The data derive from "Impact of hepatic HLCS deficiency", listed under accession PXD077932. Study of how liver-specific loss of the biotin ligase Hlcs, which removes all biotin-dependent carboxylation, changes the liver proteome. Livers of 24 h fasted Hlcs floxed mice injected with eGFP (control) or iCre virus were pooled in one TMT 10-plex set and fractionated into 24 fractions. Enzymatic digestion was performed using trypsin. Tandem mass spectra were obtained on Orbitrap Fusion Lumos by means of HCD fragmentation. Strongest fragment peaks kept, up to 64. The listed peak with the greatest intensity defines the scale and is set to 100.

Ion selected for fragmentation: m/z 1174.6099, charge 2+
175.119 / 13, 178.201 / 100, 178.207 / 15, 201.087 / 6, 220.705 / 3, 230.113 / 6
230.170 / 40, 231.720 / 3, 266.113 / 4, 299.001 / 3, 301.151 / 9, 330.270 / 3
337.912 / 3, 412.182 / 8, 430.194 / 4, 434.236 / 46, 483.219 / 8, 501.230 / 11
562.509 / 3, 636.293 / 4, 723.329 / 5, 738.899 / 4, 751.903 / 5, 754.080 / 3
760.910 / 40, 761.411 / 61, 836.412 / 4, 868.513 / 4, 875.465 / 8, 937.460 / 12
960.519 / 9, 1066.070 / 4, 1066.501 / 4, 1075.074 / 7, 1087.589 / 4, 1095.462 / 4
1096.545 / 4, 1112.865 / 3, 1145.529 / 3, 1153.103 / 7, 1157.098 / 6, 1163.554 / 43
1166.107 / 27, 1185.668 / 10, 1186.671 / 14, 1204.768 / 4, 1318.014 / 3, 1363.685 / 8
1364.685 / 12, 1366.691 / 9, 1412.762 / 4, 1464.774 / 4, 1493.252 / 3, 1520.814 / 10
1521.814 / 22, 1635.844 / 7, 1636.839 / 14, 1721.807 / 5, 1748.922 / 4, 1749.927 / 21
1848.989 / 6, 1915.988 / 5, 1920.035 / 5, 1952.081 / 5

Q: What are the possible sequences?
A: EATQAVLDK(tmt)PETLSSDASTR - 99%

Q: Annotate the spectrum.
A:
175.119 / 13 y1, 178.201 / 100 n/a, 178.207 / 15 n/a, 201.087 / 6 b2, 220.705 / 3 n/a, 230.113 / 6 n/a
230.170 / 40 intact tag, 231.720 / 3 n/a, 266.113 / 4 n/a, 299.001 / 3 n/a, 301.151 / 9 int(ATQ), 330.270 / 3 n/a
337.912 / 3 n/a, 412.182 / 8 b4-H2O, 430.194 / 4 b4, 434.236 / 46 y4, 483.219 / 8 b5-H2O, 501.230 / 11 b5
562.509 / 3 n/a, 636.293 / 4 y6, 723.329 / 5 y7, 738.899 / 4 n/a, 751.903 / 5 y12-H2O²⁺, 754.080 / 3 n/a
760.910 / 40 y12²⁺, 761.411 / 61 y12²⁺ isotope, 836.412 / 4 y8, 868.513 / 4 n/a, 875.465 / 8 n/a, 937.460 / 12 y9
960.519 / 9 n/a, 1066.070 / 4 n/a, 1066.501 / 4 y10, 1075.074 / 7 n/a, 1087.589 / 4 n/a, 1095.462 / 4 n/a
1096.545 / 4 n/a, 1112.865 / 3 n/a, 1145.529 / 3 n/a, 1153.103 / 7 n/a, 1157.098 / 6 n/a, 1163.554 / 43 y11
1166.107 / 27 precursor-NH3²⁺, 1185.668 / 10 b9, 1186.671 / 14 b9 isotope, 1204.768 / 4 n/a, 1318.014 / 3 n/a, 1363.685 / 8 n/a
1364.685 / 12 n/a, 1366.691 / 9 n/a, 1412.762 / 4 n/a, 1464.774 / 4 n/a, 1493.252 / 3 n/a, 1520.814 / 10 y12
1521.814 / 22 n/a, 1635.844 / 7 y13, 1636.839 / 14 y13 isotope, 1721.807 / 5 n/a, 1748.922 / 4 y14, 1749.927 / 21 n/a
1848.989 / 6 n/a, 1915.988 / 5 n/a, 1920.035 / 5 n/a, 1952.081 / 5 n/a

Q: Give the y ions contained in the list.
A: y1, y4, y6, y7, y8, y9, y10, y11, y12, y13 and y14.

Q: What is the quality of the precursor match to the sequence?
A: Theoretical m/z 1174.6108; mass error -0.7 ppm.